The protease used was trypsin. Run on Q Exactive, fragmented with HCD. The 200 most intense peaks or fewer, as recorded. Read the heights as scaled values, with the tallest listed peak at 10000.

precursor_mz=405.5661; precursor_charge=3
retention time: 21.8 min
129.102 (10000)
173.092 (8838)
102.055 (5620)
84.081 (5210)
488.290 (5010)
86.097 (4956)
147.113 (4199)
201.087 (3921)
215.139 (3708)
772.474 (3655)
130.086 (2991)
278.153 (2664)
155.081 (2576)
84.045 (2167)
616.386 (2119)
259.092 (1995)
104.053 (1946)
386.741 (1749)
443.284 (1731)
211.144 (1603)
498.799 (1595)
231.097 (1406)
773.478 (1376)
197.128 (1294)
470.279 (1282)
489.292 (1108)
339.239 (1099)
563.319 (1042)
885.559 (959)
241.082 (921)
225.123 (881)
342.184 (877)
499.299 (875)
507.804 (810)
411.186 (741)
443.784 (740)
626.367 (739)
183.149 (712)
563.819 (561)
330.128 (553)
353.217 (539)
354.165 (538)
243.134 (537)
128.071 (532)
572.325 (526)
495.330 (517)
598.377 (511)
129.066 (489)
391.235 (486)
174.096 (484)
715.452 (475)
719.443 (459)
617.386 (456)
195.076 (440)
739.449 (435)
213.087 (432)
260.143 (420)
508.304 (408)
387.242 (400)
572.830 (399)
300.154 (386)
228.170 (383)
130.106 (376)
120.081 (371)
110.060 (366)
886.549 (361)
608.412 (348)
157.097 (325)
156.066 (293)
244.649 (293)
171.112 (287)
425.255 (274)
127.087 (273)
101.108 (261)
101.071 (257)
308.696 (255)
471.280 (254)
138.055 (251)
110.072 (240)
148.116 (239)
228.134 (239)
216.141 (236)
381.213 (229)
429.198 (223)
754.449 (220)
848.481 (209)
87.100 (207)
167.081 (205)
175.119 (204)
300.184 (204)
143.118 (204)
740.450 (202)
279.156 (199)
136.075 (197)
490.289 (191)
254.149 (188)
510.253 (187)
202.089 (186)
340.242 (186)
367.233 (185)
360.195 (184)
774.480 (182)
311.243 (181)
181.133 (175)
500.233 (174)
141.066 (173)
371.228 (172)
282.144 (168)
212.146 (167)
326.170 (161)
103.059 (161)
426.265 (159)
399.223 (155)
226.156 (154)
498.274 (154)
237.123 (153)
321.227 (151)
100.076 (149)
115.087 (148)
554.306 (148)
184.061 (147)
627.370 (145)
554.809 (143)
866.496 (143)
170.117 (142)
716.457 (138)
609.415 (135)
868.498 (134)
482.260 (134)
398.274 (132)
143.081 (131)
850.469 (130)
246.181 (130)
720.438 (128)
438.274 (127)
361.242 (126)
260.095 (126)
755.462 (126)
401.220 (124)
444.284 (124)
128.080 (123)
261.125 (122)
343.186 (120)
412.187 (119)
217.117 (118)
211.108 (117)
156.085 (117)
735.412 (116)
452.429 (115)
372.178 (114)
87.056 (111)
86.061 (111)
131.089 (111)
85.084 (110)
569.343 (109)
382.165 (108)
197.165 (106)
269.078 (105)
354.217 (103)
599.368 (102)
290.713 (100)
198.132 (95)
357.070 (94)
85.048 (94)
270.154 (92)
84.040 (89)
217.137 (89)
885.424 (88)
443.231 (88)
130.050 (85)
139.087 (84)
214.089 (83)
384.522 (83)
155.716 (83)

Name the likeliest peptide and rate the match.
- AEELGVKPLMK (prob. 99%)

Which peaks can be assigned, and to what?
y1 (147.113), y2 (278.153), y3 (391.235), y4 (488.290), y4++ (244.649), y5 (616.386), y5++ (308.696), y6 (715.452), y7 (772.474), y7++ (386.741), y8 (885.559), y8++ (443.284), y9++ (507.804), y10++ (572.325), b2 (201.087), b3 (330.128), b5 (500.233), y1-H2O (129.102), y1-NH3 (130.086), y2-H2O (260.143), y2-NH3 (261.125), y4-H2O (470.279), y5-NH3++ (300.184), y9-H2O++ (498.799), y10-H2O++ (563.319), a2 (173.092), LG-CO internal (143.118), GV internal (157.097), LG internal (171.112), PL-CO internal (183.149), PL internal (211.144), EL-CO internal (215.139), EL-H2O internal (225.123), KP internal (226.156), VK internal (228.170), EE-CO internal (231.097), EE-H2O internal (241.082), EL internal (243.134), EE internal (259.092), ELG-H2O internal (282.144), ELG internal (300.154), KPL internal (339.239), PLM internal (342.184), EEL-H2O internal (354.165), EEL internal (372.178), LGVK internal (398.274), ELGV internal (399.223), EELG internal (429.198), immonium E-H2O (84.045), immonium K-NH3 (84.081), immonium L/I (86.097), immonium K (101.108), immonium E (102.055), immonium M (104.053), immonium E-H2O M+1 (85.048), immonium K-NH3 M+1 (85.084), immonium L/I M+1 (87.100), immonium E M+1 (103.059), y1-H2O M+1 (130.106), y1-NH3 M+1 (131.089), y1 M+1 (148.116), a2 M+1 (174.096), b2 M+1 (202.089), PL internal M+1 (212.146), EL-CO internal M+1 (216.141), EE internal M+1 (260.095), y2 M+1 (279.156), KPL internal M+1 (340.242), PLM internal M+1 (343.186), y7++ M+1 (387.242), y8++ M+1 (443.784), y8++ M+2 (444.284), y4-H2O M+1 (471.280), y4 M+1 (489.292), y9-H2O++ M+1 (499.299), y9++ M+1 (508.304), y10-H2O++ M+1 (563.819), y10++ M+1 (572.830), y5 M+1 (617.386), y6 M+1 (716.457), y7 M+1 (773.478), y7 M+2 (774.480)

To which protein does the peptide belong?
Acetyl-CoA acetyltransferase (HMP0721_1667, E6MHW2, Pseudoramibacter alactolyticus), residues 270 to 280.